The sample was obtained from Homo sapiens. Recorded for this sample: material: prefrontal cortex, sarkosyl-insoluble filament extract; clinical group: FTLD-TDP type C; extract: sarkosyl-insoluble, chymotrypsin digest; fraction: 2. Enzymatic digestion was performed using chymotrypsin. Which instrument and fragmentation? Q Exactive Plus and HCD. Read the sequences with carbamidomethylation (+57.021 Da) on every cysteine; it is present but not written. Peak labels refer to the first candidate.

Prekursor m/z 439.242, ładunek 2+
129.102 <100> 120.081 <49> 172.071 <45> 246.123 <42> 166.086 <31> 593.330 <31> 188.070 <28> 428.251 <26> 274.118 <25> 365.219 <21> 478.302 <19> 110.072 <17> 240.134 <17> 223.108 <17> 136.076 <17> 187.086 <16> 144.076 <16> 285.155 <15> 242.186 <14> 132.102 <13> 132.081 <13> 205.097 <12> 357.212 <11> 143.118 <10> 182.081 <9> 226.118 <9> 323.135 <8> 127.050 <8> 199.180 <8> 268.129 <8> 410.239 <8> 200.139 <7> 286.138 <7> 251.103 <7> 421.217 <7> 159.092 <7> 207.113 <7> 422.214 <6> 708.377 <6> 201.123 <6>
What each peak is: 166.086 (y1 +F), 365.219 (y3 +KA), 478.302 (y4 +L), 593.330 (y5 +D), 172.071 (b2 +NG), 285.155 (b3 +I), 268.129 (b3-17), 144.076 (a2), 286.138 (int GID), 357.212 (int DLK), 428.251 (int DLKA), 120.081 (imm(F))
ID: NGIDLKAF
Assignment confidence: secure, 99%
Calculated monoisotopic mass: 876.4705 Da
Bond coverage: 5 of 7
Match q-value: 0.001
Taxon: Homo sapiens
Order taken from the database: N1-G2, K6-A7